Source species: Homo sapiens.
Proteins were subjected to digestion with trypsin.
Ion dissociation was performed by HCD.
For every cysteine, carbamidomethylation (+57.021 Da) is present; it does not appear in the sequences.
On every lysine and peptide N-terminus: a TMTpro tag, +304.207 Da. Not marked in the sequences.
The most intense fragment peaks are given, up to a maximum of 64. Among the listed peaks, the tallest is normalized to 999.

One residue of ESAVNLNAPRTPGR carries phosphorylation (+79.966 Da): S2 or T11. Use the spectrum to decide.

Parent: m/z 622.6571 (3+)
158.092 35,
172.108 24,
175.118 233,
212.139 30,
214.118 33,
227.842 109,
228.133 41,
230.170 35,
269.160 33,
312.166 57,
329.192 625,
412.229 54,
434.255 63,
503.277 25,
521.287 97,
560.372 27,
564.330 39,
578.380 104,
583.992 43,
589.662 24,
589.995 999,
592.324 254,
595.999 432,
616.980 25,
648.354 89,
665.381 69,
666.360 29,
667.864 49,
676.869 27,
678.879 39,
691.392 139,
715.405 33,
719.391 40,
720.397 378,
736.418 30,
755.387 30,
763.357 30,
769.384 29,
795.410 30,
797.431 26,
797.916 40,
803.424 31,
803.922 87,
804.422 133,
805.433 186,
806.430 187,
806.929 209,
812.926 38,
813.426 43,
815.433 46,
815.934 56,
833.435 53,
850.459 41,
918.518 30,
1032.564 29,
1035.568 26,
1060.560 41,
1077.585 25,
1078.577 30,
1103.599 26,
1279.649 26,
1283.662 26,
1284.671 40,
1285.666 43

On the basis of b3 at 592.324, b4 at 691.392 and b5 at 805.433, the site that fits is T11, not S2. T11 is the modified position, so the peptide reads ESAVNLNAPRT(+79.97)PGR.

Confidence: 0.99
Identified fragments:
589.995 → precursor-H3PO4^3
329.192 → y3
720.397 → b11-H3PO4^2
592.324 → b3
175.118 → y1
806.430 → b5+i
805.433 → b5
691.392 → b4
521.287 → b2
665.381 → y6-H3PO4
434.255 → b1
312.166 → y3-NH3
412.229 → y4-H3PO4
667.864 → y13-H3PO4^2
228.133 → int. NL
850.459 → y8-H3PO4
678.879 → b10^2
564.330 → a3
158.092 → y1-NH3
214.118 → int. VN
763.357 → y6
736.418 → y7-H3PO4
918.518 → b6
769.384 → b11^2
1032.564 → b7
1103.599 → b8
797.431 → b13-H3PO4^2
1077.585 → y10-H3PO4
503.277 → b2-H2O
616.980 → precursor-NH3^3